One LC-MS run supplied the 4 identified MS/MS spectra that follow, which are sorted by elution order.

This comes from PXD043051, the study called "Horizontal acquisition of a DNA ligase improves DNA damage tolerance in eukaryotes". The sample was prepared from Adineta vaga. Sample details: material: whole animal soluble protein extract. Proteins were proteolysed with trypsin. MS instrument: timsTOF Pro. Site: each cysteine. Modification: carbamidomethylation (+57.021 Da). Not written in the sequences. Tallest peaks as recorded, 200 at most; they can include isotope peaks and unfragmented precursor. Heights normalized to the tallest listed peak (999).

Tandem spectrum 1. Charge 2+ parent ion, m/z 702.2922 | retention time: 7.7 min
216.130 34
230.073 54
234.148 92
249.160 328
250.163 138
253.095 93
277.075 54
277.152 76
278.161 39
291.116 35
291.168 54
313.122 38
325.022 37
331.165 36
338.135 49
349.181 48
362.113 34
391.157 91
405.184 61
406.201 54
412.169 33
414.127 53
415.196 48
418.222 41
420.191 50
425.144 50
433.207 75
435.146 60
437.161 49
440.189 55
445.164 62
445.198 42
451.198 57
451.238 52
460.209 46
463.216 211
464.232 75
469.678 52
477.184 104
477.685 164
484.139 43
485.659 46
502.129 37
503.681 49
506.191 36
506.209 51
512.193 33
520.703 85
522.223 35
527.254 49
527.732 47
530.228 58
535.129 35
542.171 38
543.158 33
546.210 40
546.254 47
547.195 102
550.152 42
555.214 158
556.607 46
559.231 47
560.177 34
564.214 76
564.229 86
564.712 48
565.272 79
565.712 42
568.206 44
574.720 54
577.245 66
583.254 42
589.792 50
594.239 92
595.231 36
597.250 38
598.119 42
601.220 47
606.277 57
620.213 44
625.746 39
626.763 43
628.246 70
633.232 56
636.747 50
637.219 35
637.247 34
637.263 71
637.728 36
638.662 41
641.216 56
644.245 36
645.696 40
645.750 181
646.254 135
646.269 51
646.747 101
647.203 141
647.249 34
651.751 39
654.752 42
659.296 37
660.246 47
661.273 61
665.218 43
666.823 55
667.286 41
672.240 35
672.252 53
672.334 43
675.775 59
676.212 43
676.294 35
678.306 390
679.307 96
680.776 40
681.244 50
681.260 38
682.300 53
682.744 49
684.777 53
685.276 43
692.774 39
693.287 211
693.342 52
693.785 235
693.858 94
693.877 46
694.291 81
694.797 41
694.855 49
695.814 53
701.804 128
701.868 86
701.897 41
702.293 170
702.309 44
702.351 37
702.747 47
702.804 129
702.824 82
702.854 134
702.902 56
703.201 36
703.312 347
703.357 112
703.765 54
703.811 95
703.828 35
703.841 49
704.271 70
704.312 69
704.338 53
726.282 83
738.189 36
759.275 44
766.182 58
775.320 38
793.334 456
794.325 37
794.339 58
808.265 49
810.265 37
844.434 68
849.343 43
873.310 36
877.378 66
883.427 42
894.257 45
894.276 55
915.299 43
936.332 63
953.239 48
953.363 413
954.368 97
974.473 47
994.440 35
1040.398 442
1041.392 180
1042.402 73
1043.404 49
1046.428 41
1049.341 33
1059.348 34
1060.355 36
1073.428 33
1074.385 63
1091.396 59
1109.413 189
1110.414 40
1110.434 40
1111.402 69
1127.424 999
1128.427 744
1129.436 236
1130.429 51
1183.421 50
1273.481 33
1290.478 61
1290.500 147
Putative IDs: {"LYSSCDNTNDSK": "99%"}
Fragment ions: 234.148 -> y2 | 249.160 -> a2 | 250.163 -> a2 13C | 277.152 -> b2 | 331.165 -> y3-H2O | 338.135 -> int. YSS | 433.207 -> b4-H2O | 445.198 -> y4-H2O | 463.216 -> y4 | 477.184 -> y8^2+ | 512.193 -> y9-NH3^2+ | 520.703 -> y9^2+ | 546.254 -> y5-H2O | 555.214 -> y10-H2O^2+ | 564.214 -> y10^2+ | 564.712 -> y10^2+ 13C | 636.747 -> y11-H2O^2+ | 637.247 -> y11-H2O^2+ 13C | 645.750 -> y11^2+ | 646.254 -> y11^2+ 13C | 661.273 -> y6-NH3 | 678.306 -> y6 | 679.307 -> y6 13C | 693.287 -> p-H2O^2+ | 693.785 -> p-NH3^2+ | 694.291 -> p-NH3^2+ 13C | 694.797 -> p-NH3^2+ 13C2 | 702.293 -> p^2+ | 726.282 -> b6 | 775.320 -> y7-H2O | 793.334 -> y7 | 794.339 -> y7 13C | 936.332 -> y8-NH3 | 953.363 -> y8 | 954.368 -> y8 13C | 1040.398 -> y9 | 1109.413 -> y10-H2O | 1110.414 -> y10-H2O 13C | 1127.424 -> y10 | 1128.427 -> y10 13C | 1129.436 -> y10 13C2 | 1273.481 -> y11-NH3 | 1290.500 -> y11

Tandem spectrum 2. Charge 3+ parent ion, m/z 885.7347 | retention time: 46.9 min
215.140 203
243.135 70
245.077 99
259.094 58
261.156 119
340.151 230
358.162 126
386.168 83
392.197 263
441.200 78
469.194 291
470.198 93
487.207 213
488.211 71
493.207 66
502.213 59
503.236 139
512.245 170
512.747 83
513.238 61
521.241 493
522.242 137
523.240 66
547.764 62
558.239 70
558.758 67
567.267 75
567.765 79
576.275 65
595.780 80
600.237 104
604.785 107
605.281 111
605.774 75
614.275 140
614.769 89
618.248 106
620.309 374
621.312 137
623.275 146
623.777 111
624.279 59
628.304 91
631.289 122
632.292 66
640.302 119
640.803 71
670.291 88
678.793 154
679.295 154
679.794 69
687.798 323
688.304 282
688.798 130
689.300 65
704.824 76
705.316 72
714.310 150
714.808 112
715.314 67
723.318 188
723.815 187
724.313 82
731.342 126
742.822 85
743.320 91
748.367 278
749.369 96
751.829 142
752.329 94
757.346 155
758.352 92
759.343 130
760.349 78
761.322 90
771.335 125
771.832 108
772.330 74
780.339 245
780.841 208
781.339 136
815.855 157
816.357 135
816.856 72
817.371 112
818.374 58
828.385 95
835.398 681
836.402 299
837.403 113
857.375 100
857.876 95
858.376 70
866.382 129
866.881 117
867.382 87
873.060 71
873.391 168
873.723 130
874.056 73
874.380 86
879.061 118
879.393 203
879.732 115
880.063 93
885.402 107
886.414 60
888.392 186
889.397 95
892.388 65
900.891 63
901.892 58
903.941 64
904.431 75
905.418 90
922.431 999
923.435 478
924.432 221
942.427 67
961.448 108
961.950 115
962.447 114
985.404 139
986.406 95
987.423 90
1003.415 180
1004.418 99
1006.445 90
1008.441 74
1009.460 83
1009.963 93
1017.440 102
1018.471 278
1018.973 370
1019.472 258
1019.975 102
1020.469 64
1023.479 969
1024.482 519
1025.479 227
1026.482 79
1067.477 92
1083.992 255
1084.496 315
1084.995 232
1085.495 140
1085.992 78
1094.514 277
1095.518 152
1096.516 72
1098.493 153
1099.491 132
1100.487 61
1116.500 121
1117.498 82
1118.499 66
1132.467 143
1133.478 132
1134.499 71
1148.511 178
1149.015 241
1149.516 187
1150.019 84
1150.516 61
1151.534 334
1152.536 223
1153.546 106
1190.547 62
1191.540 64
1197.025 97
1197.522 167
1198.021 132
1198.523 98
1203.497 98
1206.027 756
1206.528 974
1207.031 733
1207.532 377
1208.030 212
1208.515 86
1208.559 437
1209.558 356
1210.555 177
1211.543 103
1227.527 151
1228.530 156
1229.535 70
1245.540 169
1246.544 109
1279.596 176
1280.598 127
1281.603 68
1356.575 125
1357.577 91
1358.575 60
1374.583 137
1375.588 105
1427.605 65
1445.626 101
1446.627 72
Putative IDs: {"EIDEM(ox)KDKLEEAGGATSSQVEMNK": "90%"}
Fragment ions: 215.140 -> a2 | 243.135 -> b2 | 245.077 -> int. DE | 259.094 -> int. EE | 261.156 -> y2 | 340.151 -> b3-H2O | 358.162 -> b3 | 392.197 -> y3 | 469.194 -> b4-H2O | 470.198 -> b4-H2O 13C | 487.207 -> b4 | 488.211 -> b4 13C | 503.236 -> b8^2+ | 512.245 -> y9^2+ | 512.747 -> y9^2+ 13C | 521.241 -> y4 | 522.242 -> y4 13C | 547.764 -> y10^2+ | 567.267 -> y11-H2O^2+ | 567.765 -> y11-NH3^2+ | 576.275 -> y11^2+ | 595.780 -> y12-H2O^2+ | 604.785 -> y12^2+ | 620.309 -> y5 | 621.312 -> y5 13C | 640.302 -> y13^2+ | 640.803 -> y13^2+ 13C | 704.824 -> y14^2+ | 731.342 -> y6-NH3 | 748.367 -> y6 | 749.369 -> y6 13C | 817.371 -> y16-NH3^2+ | 835.398 -> y7 | 836.402 -> y7 13C | 837.403 -> y7 13C2 | 922.431 -> y8 | 923.435 -> y8 13C | 924.432 -> y8 13C2 | 1006.445 -> y9-NH3 | 1009.460 -> b19-H2O^2+ | 1009.963 -> b19-H2O^2+ 13C | 1018.471 -> b19^2+ | 1018.973 -> b19^2+ 13C | 1019.472 -> b19^2+ 13C2 | 1019.975 -> b19^2+ 13C3 | 1023.479 -> y9 | 1024.482 -> y9 13C | 1025.479 -> y9 13C2 | 1026.482 -> y9 13C3 | 1094.514 -> y10 | 1095.518 -> y10 13C | 1096.516 -> y10 13C2 | 1151.534 -> y11 | 1152.536 -> y11 13C | 1153.546 -> y11 13C2 | 1190.547 -> y12-H2O | 1191.540 -> y12-NH3 | 1208.559 -> y12 | 1209.558 -> y12 13C | 1210.555 -> y12 13C2 | 1279.596 -> y13 | 1280.598 -> y13 13C | 1281.603 -> y13 13C2

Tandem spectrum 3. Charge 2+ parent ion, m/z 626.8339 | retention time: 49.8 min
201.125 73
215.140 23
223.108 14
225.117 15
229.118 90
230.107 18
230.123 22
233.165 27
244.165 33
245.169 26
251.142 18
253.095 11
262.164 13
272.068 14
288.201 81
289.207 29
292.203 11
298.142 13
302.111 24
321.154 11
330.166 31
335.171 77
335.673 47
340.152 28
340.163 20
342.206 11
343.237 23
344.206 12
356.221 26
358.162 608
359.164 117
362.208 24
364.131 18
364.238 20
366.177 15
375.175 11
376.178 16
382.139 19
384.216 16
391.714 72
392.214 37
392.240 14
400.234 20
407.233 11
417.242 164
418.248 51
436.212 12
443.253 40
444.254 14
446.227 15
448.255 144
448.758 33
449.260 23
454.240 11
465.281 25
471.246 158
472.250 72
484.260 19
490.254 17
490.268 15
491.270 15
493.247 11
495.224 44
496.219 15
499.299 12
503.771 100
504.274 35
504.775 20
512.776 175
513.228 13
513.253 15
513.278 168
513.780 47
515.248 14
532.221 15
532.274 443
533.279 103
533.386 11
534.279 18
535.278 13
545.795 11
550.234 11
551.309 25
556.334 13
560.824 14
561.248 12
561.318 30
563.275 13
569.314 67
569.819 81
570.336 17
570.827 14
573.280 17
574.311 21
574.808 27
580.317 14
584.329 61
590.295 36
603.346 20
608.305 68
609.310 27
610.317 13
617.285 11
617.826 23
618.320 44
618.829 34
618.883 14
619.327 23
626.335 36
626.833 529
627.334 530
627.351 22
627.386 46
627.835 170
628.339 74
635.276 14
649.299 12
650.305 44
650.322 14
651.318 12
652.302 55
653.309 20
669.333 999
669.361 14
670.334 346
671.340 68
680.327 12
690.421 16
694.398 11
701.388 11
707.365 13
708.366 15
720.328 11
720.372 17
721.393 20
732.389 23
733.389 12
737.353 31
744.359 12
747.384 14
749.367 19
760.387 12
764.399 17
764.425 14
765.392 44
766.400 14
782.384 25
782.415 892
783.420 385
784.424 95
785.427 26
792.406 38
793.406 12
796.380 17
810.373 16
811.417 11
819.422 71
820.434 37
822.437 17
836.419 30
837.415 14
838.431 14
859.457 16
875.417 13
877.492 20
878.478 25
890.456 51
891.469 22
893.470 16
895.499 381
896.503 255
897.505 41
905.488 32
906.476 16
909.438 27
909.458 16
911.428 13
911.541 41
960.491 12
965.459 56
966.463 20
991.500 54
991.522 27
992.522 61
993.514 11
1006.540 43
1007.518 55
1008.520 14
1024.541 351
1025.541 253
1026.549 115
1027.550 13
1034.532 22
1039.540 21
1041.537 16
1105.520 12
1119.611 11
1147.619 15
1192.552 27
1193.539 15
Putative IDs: {"DIEIIHDELR": "99%"}
Fragment ions: 201.125 -> a2 | 229.118 -> b2 | 230.123 -> b2 13C | 253.095 -> int. HD | 288.201 -> y2 | 289.207 -> y2 13C | 330.166 -> a3 | 335.171 -> y5^2+ | 335.673 -> y5^2+ 13C | 340.152 -> b3-H2O | 356.221 -> int. IEI | 358.162 -> b3 | 359.164 -> b3 13C | 366.177 -> int. IHD | 382.139 -> int. HDE | 391.714 -> y6^2+ | 392.214 -> y6^2+ 13C | 417.242 -> y3 | 418.248 -> y3 13C | 443.253 -> a4 | 444.254 -> a4 13C | 448.255 -> y7^2+ | 448.758 -> y7^2+ 13C | 449.260 -> y7^2+ 13C2 | 471.246 -> b4 | 472.250 -> b4 13C | 495.224 -> int. IHDE | 503.771 -> y8-H2O^2+ | 504.274 -> y8-H2O^2+ 13C | 504.775 -> y8-H2O^2+ 13C2 | 512.776 -> y8^2+ | 513.278 -> y8^2+ 13C | 513.780 -> y8^2+ 13C2 | 515.248 -> y4-NH3 | 532.274 -> y4 | 533.279 -> y4 13C | 534.279 -> y4 13C2 | 535.278 -> y4 13C3 | 556.334 -> a5 | 569.314 -> y9^2+ | 569.819 -> y9^2+ 13C | 584.329 -> b5 | 617.826 -> p-H2O^2+ | 618.320 -> p-NH3^2+ | 626.833 -> p^2+ | 627.334 -> p^2+ 13C | 627.835 -> p^2+ 13C2 | 628.339 -> p^2+ 13C3 | 652.302 -> y5-NH3 | 653.309 -> y5-NH3 13C | 669.333 -> y5 | 670.334 -> y5 13C | 671.340 -> y5 13C2 | 721.393 -> b6 | 764.399 -> y6-H2O | 765.392 -> y6-NH3 | 766.400 -> y6-NH3 13C | 782.415 -> y6 | 783.420 -> y6 13C | 784.424 -> y6 13C2 | 785.427 -> y6 13C3 | 836.419 -> b7 | 837.415 -> b7 13C | 877.492 -> y7-H2O | 878.478 -> y7-NH3 | 895.499 -> y7 | 896.503 -> y7 13C | 897.505 -> y7 13C2 | 965.459 -> b8 | 966.463 -> b8 13C | 1006.540 -> y8-H2O | 1007.518 -> y8-NH3 | 1008.520 -> y8-NH3 13C | 1024.541 -> y8 | 1025.541 -> y8 13C | 1026.549 -> y8 13C2 | 1027.550 -> y8 13C3 | 1119.611 -> y9-H2O

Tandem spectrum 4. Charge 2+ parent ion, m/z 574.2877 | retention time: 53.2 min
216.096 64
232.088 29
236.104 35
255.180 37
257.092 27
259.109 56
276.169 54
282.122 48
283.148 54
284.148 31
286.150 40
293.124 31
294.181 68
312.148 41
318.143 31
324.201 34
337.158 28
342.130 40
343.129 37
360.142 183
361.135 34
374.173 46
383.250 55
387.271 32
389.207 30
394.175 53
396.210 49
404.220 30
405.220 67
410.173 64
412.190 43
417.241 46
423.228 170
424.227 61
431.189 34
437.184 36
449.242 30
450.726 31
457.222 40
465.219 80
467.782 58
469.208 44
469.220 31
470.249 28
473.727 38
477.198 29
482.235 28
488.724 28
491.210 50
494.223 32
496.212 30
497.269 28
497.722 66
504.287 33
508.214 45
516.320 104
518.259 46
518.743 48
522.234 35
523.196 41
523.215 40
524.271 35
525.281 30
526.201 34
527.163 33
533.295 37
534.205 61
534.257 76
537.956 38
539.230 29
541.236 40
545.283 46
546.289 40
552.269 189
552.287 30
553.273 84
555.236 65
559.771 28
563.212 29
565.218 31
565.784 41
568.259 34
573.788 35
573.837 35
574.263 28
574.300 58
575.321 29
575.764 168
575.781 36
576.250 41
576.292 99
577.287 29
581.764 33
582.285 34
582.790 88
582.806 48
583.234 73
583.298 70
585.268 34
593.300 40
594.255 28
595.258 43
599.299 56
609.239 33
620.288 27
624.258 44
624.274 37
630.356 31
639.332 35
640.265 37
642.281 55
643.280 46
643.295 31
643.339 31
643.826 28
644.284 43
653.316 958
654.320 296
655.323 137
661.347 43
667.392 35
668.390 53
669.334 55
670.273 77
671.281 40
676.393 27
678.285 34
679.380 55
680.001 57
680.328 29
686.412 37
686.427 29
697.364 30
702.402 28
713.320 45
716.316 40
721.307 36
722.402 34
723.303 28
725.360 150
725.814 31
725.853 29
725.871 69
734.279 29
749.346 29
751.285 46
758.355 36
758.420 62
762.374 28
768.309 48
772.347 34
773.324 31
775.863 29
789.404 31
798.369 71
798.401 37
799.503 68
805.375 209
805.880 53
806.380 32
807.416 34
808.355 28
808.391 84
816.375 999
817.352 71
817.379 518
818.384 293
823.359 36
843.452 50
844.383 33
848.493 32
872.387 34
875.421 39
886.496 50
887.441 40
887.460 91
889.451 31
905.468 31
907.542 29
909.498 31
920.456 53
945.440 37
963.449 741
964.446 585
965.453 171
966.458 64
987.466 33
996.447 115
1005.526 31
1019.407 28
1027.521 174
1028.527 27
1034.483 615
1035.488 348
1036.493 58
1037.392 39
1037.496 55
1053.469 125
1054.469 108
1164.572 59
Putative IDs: {"LAFYTEEFK": "99%"}
Fragment ions: 276.169 -> y2-H2O | 294.181 -> y2 | 342.130 -> int. TEE-H2O | 360.142 -> int. TEE | 394.175 -> int. FYT-H2O | 405.220 -> y3-H2O | 412.190 -> int. FYT | 423.228 -> y3 | 482.235 -> y7^2+ | 534.257 -> y4-H2O | 552.269 -> y4 | 553.273 -> y4 13C | 565.784 -> p-NH3^2+ | 653.316 -> y5 | 654.320 -> y5 13C | 655.323 -> y5 13C2 | 725.360 -> b6 | 798.369 -> y6-H2O | 816.375 -> y6 | 817.379 -> y6 13C | 818.384 -> y6 13C2 | 945.440 -> y7-H2O | 963.449 -> y7 | 964.446 -> y7 13C | 965.453 -> y7 13C2 | 966.458 -> y7 13C3 | 1034.483 -> y8 | 1035.488 -> y8 13C | 1036.493 -> y8 13C2 | 1037.496 -> y8 13C3